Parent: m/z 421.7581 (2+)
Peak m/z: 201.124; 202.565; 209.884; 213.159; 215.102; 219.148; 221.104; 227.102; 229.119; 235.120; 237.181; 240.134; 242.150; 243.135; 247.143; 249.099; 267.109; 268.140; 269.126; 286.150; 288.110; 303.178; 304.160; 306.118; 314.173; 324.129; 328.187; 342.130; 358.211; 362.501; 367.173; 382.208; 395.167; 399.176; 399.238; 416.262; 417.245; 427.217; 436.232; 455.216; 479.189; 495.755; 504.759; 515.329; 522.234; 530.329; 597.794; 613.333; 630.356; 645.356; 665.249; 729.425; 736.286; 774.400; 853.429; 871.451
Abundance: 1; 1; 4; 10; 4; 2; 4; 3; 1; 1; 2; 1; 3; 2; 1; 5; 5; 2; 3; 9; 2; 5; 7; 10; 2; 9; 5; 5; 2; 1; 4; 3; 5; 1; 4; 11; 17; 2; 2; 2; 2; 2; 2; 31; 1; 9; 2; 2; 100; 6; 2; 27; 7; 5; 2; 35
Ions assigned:
y2 +QR: 303.18
y3 +I: 416.26
y4 +V: 515.33
y5 +D: 630.36
y6 +V: 729.43
b2 +IV: 213.16
b3 +D: 328.19
y2-17: 286.15
y3-17: 399.24
y5-17: 613.33
int VD: 215.10
int IQ: 242.15
int VDV: 314.17
Suggested sequence: IVDVIQR
Estimated probability: 0.98
Lower-ranked matches: none found
Chemical formula: C37H67N11O11
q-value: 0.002
Residues whose order the peaks leave open: Q6-R7

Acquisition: Organisms in this study: Synechococcus sp. and Picosynechococcus sp. PCC 7002. Protease: trypsin. Acquisition was done on Q Exactive HF-X. Where isotope peaks gave a fragment's charge, it was converted to its singly charged m/z.